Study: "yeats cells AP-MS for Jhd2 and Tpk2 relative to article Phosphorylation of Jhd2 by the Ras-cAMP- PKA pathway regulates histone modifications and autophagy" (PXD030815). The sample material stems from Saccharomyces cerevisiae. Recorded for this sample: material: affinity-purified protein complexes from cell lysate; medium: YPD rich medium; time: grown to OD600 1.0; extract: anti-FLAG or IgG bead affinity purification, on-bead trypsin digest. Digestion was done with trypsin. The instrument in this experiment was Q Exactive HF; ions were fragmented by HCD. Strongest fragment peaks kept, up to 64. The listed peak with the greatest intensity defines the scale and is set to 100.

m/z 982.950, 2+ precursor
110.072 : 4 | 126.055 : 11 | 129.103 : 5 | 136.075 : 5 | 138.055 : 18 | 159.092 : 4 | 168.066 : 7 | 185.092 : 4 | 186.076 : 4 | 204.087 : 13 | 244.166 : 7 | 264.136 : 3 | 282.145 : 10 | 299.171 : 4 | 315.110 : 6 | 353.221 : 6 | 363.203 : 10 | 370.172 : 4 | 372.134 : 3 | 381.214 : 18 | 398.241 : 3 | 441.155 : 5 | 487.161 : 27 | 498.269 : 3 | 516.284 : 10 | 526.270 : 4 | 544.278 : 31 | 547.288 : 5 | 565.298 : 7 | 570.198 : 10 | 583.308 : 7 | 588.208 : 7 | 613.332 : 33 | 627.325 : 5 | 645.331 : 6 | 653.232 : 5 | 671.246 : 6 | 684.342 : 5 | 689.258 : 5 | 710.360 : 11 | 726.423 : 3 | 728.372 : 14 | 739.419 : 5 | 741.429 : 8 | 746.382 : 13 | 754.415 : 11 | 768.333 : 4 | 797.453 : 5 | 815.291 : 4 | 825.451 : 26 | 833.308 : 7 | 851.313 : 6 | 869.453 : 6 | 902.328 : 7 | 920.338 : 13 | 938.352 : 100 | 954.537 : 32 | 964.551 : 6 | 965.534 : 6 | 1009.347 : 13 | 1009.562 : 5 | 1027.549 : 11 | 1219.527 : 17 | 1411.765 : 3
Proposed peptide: TTPPSVYPLAPGC(cam)GDTTGSS [0.60]
Precursor neutral mass: 1963.885 Da
Peak assignments:
110.072 : 4 unassigned | 126.055 : 11 unassigned | 129.103 : 5 unassigned | 136.075 : 5 imm Y | 138.055 : 18 unassigned | 159.092 : 4 unassigned | 168.066 : 7 unassigned | 185.092 : 4 b2-H2O+ | 186.076 : 4 unassigned | 204.087 : 13 unassigned | 244.166 : 7 unassigned | 264.136 : 3 unassigned | 282.145 : 10 b3-H2O+ | 299.171 : 4 unassigned | 315.110 : 6 internal PGC(cam) | 353.221 : 6 unassigned | 363.203 : 10 unassigned | 370.172 : 4 unassigned | 372.134 : 3 internal PGC(cam)G | 381.214 : 18 internal PPSV | 398.241 : 3 unassigned | 441.155 : 5 unassigned | 487.161 : 27 internal PGC(cam)GD | 498.269 : 3 unassigned | 516.284 : 10 unassigned | 526.270 : 4 unassigned | 544.278 : 31 internal PPSVY | 547.288 : 5 unassigned | 565.298 : 7 b6-H2O+ | 570.198 : 10 unassigned | 583.308 : 7 b6+ | 588.208 : 7 internal PGC(cam)GDT | 613.332 : 33 unassigned | 627.325 : 5 unassigned | 645.331 : 6 unassigned | 653.232 : 5 unassigned | 671.246 : 6 unassigned | 684.342 : 5 unassigned | 689.258 : 5 unassigned | 710.360 : 11 unassigned | 726.423 : 3 unassigned | 728.372 : 14 unassigned | 739.419 : 5 unassigned | 741.429 : 8 unassigned | 746.382 : 13 unassigned | 754.415 : 11 unassigned | 768.333 : 4 unassigned | 797.453 : 5 unassigned | 815.291 : 4 unassigned | 825.451 : 26 unassigned | 833.308 : 7 unassigned | 851.313 : 6 unassigned | 869.453 : 6 unassigned | 902.328 : 7 unassigned | 920.338 : 13 y10-H2O+ | 938.352 : 100 y10+ | 954.537 : 32 unassigned | 964.551 : 6 unassigned | 965.534 : 6 unassigned | 1009.347 : 13 unassigned | 1009.562 : 5 unassigned | 1027.549 : 11 b10+ | 1219.527 : 17 y13+ | 1411.765 : 3 unassigned